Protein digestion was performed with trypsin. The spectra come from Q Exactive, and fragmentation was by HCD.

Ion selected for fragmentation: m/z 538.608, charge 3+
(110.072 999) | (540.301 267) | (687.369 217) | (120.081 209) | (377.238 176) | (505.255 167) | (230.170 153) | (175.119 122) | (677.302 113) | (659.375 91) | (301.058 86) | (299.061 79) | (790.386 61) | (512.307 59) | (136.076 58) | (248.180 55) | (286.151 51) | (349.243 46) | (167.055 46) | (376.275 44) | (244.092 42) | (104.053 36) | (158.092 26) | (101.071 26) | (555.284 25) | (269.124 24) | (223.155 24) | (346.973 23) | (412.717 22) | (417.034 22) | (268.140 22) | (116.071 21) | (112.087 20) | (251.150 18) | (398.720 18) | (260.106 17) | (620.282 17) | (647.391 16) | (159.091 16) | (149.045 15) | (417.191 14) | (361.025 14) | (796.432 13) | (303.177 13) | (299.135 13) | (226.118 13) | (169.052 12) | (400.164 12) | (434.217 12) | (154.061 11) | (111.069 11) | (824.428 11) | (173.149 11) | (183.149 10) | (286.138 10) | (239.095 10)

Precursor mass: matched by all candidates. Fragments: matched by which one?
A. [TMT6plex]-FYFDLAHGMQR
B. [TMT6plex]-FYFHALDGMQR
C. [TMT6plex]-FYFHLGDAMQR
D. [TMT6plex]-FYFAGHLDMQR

C: [TMT6plex]-FYFHLGDAMQR.

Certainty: confident
What each peak is:
  101.071 imm. Q
  104.053 imm. M
  110.072 imm. H
  112.087 imm. R-NH3
  120.081 imm. F
  136.076 imm. Y
  158.092 y1-NH3
  175.119 y1
  223.155 internal HL-CO
  230.170 cleaved tag
  244.092 internal GDA
  251.150 internal HL
  260.106 internal MQ
  286.138 internal LGD
  286.151 y2-NH3
  303.177 y2
  349.243 a1
  377.238 b1
  412.717 b4++
  417.191 y3-NH3
  434.217 y3
  505.255 y4
  512.307 a2
  540.301 b2
  555.284 b7++
  620.282 y5
  659.375 a3
  677.302 y6
  687.369 b3
  790.386 y7
  796.432 a4
  824.428 b4